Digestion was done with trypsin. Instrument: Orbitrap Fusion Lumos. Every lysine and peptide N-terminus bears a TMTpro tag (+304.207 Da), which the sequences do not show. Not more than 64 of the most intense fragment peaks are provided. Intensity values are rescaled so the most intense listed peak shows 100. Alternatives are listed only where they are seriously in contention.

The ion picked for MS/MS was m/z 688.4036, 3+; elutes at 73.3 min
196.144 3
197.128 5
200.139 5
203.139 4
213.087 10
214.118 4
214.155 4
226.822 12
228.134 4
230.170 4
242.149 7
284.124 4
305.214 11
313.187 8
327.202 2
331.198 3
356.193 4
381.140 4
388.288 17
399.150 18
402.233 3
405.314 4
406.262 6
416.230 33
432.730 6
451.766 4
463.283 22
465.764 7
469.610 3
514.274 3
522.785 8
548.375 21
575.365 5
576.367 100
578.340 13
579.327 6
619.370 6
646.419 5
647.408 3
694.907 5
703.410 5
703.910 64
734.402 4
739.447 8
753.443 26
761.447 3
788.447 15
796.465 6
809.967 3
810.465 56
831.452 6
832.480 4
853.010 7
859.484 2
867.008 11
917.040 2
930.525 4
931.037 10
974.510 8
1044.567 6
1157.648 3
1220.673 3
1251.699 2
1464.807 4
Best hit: TGIPDADKVNIQIA
Conf.: secure, 99%
Modified residues: only the fixed ones; Elemental formula: C79[13C]14H157N19[15N]4O28; Precursor mass error: -1.4 ppm; Intensity explained: 71%; Bond coverage: 11 of 13; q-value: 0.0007; Peptide ends: one end was not made by the enzyme; Residues the ladder does not order: P4-D5, I13-A14
Assigned peaks: {"200.139": "NI-CO internal", "203.139": "y(2)", "213.087": "PD internal", "214.118": "VN internal", "214.155": "IQ-CO internal", "228.134": "NI internal", "242.149": "IQ internal", "284.124": "PDA internal", "305.214": "intact tag", "313.187": "y(3)-H2O", "327.202": "VNI internal", "331.198": "y(3)", "356.193": "NIQ internal", "399.150": "PDAD internal", "406.262": "b(1)", "463.283": "b(2)", "548.375": "a(3)", "576.367": "b(3)", "619.370": "ADK internal", "646.419": "KVN internal", "647.408": "DKV internal", "694.907": "b(8)-H2O 2+", "703.910": "b(8) 2+", "734.402": "DADK internal", "753.443": "b(9) 2+", "761.447": "DKVN internal", "788.447": "b(5)", "810.465": "b(10) 2+", "831.452": "PDADK internal", "859.484": "b(6)", "867.008": "b(11) 2+", "930.525": "PDADKV internal", "931.037": "b(12) 2+", "974.510": "b(7)"}